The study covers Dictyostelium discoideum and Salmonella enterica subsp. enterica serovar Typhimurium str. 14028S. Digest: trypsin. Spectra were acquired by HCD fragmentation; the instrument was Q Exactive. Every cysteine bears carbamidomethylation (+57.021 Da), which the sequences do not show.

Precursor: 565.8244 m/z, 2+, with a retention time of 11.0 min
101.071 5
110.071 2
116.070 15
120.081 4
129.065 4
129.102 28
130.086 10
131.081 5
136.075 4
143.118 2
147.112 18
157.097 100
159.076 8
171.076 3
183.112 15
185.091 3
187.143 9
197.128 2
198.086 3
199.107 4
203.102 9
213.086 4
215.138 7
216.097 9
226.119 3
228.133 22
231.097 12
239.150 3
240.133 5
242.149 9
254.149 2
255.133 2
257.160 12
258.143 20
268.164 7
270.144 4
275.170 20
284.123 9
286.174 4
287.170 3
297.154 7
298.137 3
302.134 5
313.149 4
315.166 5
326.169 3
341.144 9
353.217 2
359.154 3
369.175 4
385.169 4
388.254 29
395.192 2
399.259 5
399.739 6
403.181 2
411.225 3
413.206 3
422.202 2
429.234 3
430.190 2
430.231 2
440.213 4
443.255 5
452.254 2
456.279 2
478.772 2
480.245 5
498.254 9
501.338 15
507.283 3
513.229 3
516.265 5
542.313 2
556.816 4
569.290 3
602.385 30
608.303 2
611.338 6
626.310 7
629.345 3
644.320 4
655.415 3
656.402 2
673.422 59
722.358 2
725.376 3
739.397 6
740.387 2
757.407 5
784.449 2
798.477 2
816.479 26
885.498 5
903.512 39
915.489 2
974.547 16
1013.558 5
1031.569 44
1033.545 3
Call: VGASE[Methyl]ATLLQK - 0.90
Modified residues: methylation on E5
Precursor error: -0.0 ppm
Explained intensity: 78%
Annotation: 147.112 [y1], 275.170 [y2], 388.254 [y3], 501.338 [y4], 602.385 [y5], 673.422 [y6], 816.479 [y7], 903.512 [y8], 974.547 [y9], 1031.569 [y10], 157.097 [b2], 228.133 [b3], 315.166 [b4], 130.086 [y1-NH3], 257.160 [y2-H2O], 258.143 [y2-NH3], 655.415 [y6-H2O], 656.402 [y6-NH3], 399.739 [y7-H2O++], 885.498 [y8-H2O], 443.255 [y8-H2O++], 478.772 [y9-H2O++], 1013.558 [y10-H2O], 507.283 [y10-H2O++], 297.154 [b4-H2O], 440.213 [b5-H2O], 725.376 [b8-H2O], 129.102 [a2], 287.170 [a4], 556.816 [precursor-H2O++], 129.065 [int(GA)], 131.081 [int(AS-CO)], 159.076 [int(AS)], 187.143 [int(TL-CO)], 197.128 [int(TL-H2O)], 198.086 [int(GAS-H2O)], 203.102 [int(SE[Methyl]-CO)], 213.086 [int(SE[Methyl]-H2O)], 215.138 [int(TL)], 216.097 [int(GAS)], 231.097 [int(SE[Methyl])], 242.149 [int(LQ)], 268.164 [int(ATL-H2O)], 284.123 [int(ASE[Methyl]-H2O)], 286.174 [int(ATL)], 302.134 [int(ASE[Methyl])], 359.154 [int(GASE[Methyl])], 399.259 [int(ATLL)], 403.181 [int(SE[Methyl]AT)], 429.234 [int(E[Methyl]ATL)], 456.279 [int(TLLQ)], 101.071 [imm. Q]